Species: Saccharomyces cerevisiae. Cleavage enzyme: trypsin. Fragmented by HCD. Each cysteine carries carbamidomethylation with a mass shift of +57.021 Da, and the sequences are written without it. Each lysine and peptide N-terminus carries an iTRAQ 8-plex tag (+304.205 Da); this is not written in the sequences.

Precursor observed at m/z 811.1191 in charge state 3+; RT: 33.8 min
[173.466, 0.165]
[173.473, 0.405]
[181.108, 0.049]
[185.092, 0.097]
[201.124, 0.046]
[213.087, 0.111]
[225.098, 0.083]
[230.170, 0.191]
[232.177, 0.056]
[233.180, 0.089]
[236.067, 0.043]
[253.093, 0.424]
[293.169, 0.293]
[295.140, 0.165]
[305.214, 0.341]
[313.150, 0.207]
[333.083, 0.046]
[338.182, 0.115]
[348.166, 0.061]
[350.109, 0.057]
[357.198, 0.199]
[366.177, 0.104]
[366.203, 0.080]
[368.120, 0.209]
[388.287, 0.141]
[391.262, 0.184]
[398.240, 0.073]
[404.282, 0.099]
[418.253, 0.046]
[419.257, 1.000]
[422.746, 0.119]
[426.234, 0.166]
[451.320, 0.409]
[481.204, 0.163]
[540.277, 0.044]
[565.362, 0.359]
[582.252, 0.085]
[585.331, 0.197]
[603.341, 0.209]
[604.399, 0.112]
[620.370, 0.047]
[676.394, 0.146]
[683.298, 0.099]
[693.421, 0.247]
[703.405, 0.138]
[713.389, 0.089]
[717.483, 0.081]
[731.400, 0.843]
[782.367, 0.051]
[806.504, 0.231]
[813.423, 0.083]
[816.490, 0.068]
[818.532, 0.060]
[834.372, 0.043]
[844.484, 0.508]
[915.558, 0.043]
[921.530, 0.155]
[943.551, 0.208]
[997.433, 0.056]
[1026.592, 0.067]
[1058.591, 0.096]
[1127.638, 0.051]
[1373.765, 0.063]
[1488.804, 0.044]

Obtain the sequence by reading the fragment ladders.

Since the precursor at m/z 811.1191 has charge 3+, its neutral mass is 2430.335 Da.

In the y series, reading runs from the C-terminus and begins at water plus a proton (19.018):
y1 451.320: +432.302 = K(+304.21)
y2 565.362: +114.042 = N
y3 693.421: +128.059 = Q
y4 806.504: +113.083 = L/I
y5 921.530: +115.026 = D
y6 1058.591: +137.061 = H
y? 1488.804: +430.213 = an unresolved gap
From the final y ion to the whole peptide (MH+): 942.54 = an unresolved gap

b ions read from the N-terminal end; the starting point is a proton (1.007):
b1 419.257: +418.250 = N with the terminal +304.21
b3 603.341: +184.084 = perhaps P + S (order unknown)
b4 731.400: +128.059 = Q
b5 844.484: +113.084 = L/I
b6 943.551: +99.067 = V
b? 1373.765: +430.214 = an unresolved gap

What the steps support is N[184.084 Da]QLV[430.214 Da]HDLQNK; they leave the rest open. Each L may be isoleucine.

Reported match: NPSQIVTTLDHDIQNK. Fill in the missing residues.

PS weighs 184.085, for the gap of 184.084.
TTLD weighs 430.206, for the gap of 430.214.
The peptide's calculated mass is 2430.333 Da.

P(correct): 0.99
Labelled peaks:
185.092	PS internal
201.124	VT internal
225.098	DH-28 internal
253.093	DH internal
295.140	PSQ-18 internal
305.214	whole tag
313.150	PSQ internal
366.177	LDH internal
368.120	DHD internal
391.262	a1
419.257	b1
426.234	PSQI internal
451.320	y1
481.204	LDHD internal
565.362	y2
585.331	b3-18
603.341	b3
676.394	y3-17
693.421	y3
703.405	a4
713.389	b4-18
731.400	b4
806.504	y4
813.423	b12^2+
816.490	a5
844.484	b5
915.558	a6
921.530	y5
943.551	b6
1026.592	b7-18
1058.591	y6
1127.638	b8-18
1373.765	b10
1488.804	y10